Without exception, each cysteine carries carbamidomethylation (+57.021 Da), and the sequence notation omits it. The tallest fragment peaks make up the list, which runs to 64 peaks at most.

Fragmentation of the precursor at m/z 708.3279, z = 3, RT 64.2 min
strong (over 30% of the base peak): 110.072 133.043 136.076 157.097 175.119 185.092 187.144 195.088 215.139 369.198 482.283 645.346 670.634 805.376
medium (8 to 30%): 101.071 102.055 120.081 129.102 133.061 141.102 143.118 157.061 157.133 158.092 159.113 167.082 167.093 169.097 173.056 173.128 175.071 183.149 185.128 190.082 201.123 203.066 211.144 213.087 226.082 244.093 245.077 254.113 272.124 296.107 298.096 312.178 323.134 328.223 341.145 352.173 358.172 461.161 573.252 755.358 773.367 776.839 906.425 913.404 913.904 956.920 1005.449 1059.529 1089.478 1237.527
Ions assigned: 102.06 (Imm-E), 110.07 (Imm-H), 133.04 (Imm-C(cam)), 136.08 (Imm-Y), 158.09 (y1-NH3), 175.12 (y1), 183.15 (a2), 211.14 (b2), 254.11 (int(PSS-H2O)), 272.12 (int(PSS)), 312.18 (y2), 352.17 (y3-NH3), 369.20 (y3), 482.28 (y4), 573.25 (int(PSSSVD)), 645.35 (y5), 670.63 (y18^3), 755.36 (b8-H2O), 773.37 (b8), 776.84 (y13^2), 805.38 (y6), 906.43 (y7), 913.40 (y16^2), 913.90 (y16^2+i), 956.92 (y17^2), 1005.45 (y18^2), 1237.53 (y10)
Matches: {"IPSSSVDSLSDETCYIGHR": "99%"}
PTMs: only the fixed ones; Chemical formula: C88H139N25O34S; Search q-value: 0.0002; Taxon: Brugia malayi; Stretches of unproven order: S4-V6, D7-S8, S10-E12

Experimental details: In terms of species, the sample is from Brugia malayi. Sample conditions: material: microfilariae; time: microfilariae; treatment: PNGase F deglycosylation in 18O water; extract: total tryptic peptides (no enrichment). Protein cleavage by trypsin. The measurements used Q Exactive as the mass spectrometer and HCD for fragmentation.